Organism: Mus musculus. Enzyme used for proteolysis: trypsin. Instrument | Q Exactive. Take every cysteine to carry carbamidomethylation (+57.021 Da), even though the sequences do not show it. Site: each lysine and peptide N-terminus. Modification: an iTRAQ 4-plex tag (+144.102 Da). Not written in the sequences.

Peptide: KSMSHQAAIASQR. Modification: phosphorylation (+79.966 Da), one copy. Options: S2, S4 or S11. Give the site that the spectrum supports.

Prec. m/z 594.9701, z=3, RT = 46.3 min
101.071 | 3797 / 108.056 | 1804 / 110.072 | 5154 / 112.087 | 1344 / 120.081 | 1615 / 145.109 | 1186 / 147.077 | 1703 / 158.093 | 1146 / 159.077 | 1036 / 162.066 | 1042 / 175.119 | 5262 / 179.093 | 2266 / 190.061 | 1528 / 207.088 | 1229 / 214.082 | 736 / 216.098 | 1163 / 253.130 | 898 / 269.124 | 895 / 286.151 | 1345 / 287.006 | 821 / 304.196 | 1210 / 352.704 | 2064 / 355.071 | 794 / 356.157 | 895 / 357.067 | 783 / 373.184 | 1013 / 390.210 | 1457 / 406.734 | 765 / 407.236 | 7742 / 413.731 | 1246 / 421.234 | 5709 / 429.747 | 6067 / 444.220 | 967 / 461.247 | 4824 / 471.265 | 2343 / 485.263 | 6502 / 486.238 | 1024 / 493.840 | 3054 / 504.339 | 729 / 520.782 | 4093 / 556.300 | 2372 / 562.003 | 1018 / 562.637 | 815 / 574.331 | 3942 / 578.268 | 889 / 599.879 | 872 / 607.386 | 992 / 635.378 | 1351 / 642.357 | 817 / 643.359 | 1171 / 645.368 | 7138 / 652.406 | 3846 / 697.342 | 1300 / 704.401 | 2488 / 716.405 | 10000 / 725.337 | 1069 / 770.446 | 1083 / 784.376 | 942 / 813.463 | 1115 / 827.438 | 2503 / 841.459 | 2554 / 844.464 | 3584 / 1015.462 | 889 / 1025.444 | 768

Answer: S4 (KSMS[+79.9663]HQAAIASQR). S4, not S2, is consistent with b2 at 504.339 and b3 at 635.378. Placement on S4 fits y4 at 461.247, y6 at 645.368 and y7 at 716.405; placement on S11 does not.

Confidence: 98%
Explained peaks: imm(Q) = 101.071, imm(H) = 110.072, imm(R-NH3) = 112.087, tag ion = 145.109, y1-NH3 = 158.093, int(AS) = 159.077, y1 = 175.119, int(SQ) = 216.098, y2-NH3 = 286.151, b4-H3PO4 2+ = 352.704, y3-NH3 = 373.184, y3 = 390.210, y8-H2O 2+ = 413.731, b5-H3PO4 2+ = 421.234, y4-NH3 = 444.220, y4 = 461.247, b6-H3PO4 2+ = 485.263, b2 = 504.339, b7-H3PO4 2+ = 520.782, b8-H3PO4 2+ = 556.300, y5 = 574.331, a3 = 607.386, b3 = 635.378, y6 = 645.368, b4-H3PO4 = 704.401, y7 = 716.405, y8-NH3 = 827.438, b5-H3PO4 = 841.459, y8 = 844.464